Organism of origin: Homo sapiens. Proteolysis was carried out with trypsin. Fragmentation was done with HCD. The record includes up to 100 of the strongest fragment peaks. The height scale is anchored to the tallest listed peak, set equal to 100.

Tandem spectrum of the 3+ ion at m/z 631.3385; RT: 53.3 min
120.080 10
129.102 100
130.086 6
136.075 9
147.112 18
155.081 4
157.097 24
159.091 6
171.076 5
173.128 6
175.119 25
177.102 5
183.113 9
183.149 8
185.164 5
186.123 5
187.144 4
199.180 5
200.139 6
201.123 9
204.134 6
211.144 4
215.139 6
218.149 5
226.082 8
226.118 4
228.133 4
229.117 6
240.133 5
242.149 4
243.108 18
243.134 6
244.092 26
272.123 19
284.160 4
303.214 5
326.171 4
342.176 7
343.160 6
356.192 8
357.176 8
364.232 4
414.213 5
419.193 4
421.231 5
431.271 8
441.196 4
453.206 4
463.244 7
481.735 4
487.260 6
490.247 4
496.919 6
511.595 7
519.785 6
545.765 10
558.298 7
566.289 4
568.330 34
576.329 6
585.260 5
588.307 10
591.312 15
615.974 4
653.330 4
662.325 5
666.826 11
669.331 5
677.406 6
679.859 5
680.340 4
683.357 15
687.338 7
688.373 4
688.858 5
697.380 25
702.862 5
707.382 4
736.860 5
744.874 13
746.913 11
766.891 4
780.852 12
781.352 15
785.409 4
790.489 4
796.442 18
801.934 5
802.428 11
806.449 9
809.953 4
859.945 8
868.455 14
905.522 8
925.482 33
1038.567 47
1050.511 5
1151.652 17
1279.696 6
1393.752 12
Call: [Carbamyl]-IDQVNQLLELDHQKR, 99%
Formula: C80H134N26O27; Monoisotopic mass: 1890.9912 Da; Explained intensity: 58%; Backbone bonds with an ion: 13 of 14; Organism: Homo sapiens
Annotated peaks: {"129.10": "a1+", "1038.57": "y8+", "568.33": "y4+", "925.48": "y7+", "244.09": "internal DQ", "697.38": "y11++", "175.12": "y1+", "157.10": "b1+", "272.12": "b2+", "796.44": "y6+", "243.11": "internal NQ", "1151.65": "y9+", "683.36": "y5+", "868.46": "y14++", "1393.75": "y11+", "802.43": "y13-NH3++", "746.91": "y12++", "201.12": "internal LD-CO", "431.27": "y3+", "356.19": "internal NQL", "859.95": "y14-NH3++", "342.18": "internal QVN", "463.24": "y7++", "576.33": "y9++", "200.14": "internal QV-CO", "215.14": "internal LE-CO", "343.16": "internal DQV", "243.13": "internal LE", "519.79": "y8++", "229.12": "internal LD", "303.21": "y2+", "801.93": "y13-H2O++", "688.37": "y11-H2O++", "228.13": "internal QV", "242.15": "internal QL"}